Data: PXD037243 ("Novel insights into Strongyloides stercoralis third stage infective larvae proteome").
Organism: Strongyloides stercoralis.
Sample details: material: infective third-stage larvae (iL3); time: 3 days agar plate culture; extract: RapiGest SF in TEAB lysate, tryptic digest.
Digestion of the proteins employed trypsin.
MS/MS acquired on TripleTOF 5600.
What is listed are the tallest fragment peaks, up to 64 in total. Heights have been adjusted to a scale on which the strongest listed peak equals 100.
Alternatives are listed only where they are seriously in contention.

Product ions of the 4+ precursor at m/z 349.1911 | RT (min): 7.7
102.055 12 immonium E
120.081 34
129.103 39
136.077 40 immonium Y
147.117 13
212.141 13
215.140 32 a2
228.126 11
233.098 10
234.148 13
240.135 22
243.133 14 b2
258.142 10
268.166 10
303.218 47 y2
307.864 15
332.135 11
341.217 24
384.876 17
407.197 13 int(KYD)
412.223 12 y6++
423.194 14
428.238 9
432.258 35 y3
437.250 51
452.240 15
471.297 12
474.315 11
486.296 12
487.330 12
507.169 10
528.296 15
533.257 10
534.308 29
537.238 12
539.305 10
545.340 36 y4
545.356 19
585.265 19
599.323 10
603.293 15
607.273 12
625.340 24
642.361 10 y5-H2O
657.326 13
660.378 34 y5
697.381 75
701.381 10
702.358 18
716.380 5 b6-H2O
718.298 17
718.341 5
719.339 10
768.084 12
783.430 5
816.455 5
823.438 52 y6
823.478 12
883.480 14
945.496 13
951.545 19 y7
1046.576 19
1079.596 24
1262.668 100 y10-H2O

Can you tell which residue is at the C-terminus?
That is arginine (R).

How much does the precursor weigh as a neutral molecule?
Applying (m/z − 1.00728) × 4 yields 1392.735 Da.

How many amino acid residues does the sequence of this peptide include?
11 residues long.

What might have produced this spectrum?
LEAEKYDLEKR (99%)